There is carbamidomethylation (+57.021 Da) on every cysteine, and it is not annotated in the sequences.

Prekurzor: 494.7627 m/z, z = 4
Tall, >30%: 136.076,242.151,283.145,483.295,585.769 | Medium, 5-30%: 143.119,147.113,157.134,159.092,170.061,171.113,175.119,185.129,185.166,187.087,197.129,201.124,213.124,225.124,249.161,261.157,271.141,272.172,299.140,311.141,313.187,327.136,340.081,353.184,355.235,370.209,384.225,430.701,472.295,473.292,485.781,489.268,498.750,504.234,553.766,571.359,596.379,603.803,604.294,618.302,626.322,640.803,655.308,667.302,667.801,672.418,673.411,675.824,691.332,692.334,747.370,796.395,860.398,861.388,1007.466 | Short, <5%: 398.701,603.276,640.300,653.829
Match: ALQGLIWEEAYQRGDVK
Conf.: 0.30
Next best: IQVYEETSGVTIGDPVLR (confidence 0.25)
More than one sequence is compatible with the scan.
Precursor neutral mass: 1975.022 Da
Explained peaks, taking the likeliest candidate: imm Y (136.076), y1 (147.113), a2 (157.134), imm W (159.092), b2 (185.129), b3 (313.187), b4-NH3 (353.184), b4 (370.209), b5 (483.295), b6 (596.379), y12++ (747.370)

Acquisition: The sample comes from Caenorhabditis elegans. Proteotranscriptomics study combining RNA sequencing with mass spectrometry proteomics and machine learning quality control to improve gene annotations across many nematode species. Protein extracts from each species were separated by SDS-PAGE and each lane was cut into eight gel slices, which were measured separately. Sample details: fraction: gel slice 7. Protease for the digest: trypsin. How were the spectra acquired? On Q Exactive, using HCD.